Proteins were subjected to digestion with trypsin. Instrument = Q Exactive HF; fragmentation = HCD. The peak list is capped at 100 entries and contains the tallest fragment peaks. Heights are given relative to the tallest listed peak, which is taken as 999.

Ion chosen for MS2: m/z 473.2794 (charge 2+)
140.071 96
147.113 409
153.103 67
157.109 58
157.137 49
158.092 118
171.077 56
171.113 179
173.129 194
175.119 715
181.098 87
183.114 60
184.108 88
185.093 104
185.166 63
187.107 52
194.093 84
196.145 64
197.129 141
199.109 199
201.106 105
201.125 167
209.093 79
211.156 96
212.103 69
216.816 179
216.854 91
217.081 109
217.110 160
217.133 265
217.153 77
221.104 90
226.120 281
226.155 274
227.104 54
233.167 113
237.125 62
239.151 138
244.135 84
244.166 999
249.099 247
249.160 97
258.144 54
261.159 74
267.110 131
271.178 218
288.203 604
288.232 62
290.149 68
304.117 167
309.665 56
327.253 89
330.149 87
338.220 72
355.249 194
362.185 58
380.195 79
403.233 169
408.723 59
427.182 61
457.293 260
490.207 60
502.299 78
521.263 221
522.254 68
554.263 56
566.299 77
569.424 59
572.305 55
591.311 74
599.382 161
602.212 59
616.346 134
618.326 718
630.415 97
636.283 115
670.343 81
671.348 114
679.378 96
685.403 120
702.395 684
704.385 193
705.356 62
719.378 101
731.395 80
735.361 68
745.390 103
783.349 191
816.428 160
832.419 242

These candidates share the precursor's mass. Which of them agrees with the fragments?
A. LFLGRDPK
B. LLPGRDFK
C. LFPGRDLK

Option A.

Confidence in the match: 85%
Fragment matches: 147.113 [y1], 226.155 [y2-H2O], 233.167 [a2], 244.166 [y2], 261.159 [b2], 685.403 [y6], 702.395 [b6]